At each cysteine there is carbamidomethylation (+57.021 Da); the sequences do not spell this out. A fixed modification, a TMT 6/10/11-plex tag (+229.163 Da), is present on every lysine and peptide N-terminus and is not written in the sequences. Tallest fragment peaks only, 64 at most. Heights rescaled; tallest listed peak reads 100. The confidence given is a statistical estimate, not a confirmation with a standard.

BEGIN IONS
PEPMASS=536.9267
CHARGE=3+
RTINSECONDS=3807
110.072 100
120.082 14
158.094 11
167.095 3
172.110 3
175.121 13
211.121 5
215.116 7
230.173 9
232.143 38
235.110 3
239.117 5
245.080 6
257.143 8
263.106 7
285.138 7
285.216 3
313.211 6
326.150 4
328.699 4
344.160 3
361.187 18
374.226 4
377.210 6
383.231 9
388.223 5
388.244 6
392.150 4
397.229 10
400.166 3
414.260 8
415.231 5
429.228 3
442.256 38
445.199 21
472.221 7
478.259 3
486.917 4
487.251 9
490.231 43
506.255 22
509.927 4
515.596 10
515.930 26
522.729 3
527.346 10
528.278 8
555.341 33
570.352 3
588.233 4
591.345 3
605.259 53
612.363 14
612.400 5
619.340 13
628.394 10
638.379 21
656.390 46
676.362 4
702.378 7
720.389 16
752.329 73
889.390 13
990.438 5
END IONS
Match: M[+15.9949]ELTHFDEEGR (near certain)
Chemical formula: C65[13C]4H106N17[15N]O24S | Theoretical neutral mass: 1607.7453 Da | Bond coverage: 10 of 10 | Taxon: Desulfitobacterium hafniense | Order not shown by the fragments: none
Assigned peaks: 175.12 -> y1+, 232.14 -> y2+, 361.19 -> y3+, 490.23 -> y4+, 605.26 -> y5+, 752.33 -> y6+, 889.39 -> y7+, 445.20 -> y7++, 990.44 -> y8+, 377.21 -> b1+, 506.26 -> b2+, 619.34 -> b3+, 720.39 -> b4+, 429.23 -> b5++, 158.09 -> y1-NH3+, 215.12 -> y2-NH3+, 344.16 -> y3-NH3+, 472.22 -> y4-H2O+, 588.23 -> y5-NH3+, 442.26 -> b2-CH4SO+, 555.34 -> b3-CH4SO+, 656.39 -> b4-CH4SO+, 702.38 -> b4-H2O+, 478.26 -> a2+, 591.35 -> a3+, 515.60 -> precursor-CH4SO+++, 211.12 -> int(TH-CO), 235.11 -> int(FD-CO), 239.12 -> int(TH), 245.08 -> int(DE), 257.14 -> int(HF-CO), 263.11 -> int(FD), 285.14 -> int(HF), 392.15 -> int(FDE), 400.17 -> int(HFD), 110.07 -> imm. H, 120.08 -> imm. F, 230.17 -> cleaved tag

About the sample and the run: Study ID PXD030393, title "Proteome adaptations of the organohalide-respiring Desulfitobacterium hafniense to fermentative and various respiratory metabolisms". Material from Desulfitobacterium hafniense DCB-2 was analysed. Conditions of this sample: strain: DCB-2; material: cells; extract: OFF-Gel peptide fraction; fraction: 01. Digestion of the proteins employed trypsin. Instrument: Orbitrap Fusion Lumos, HCD.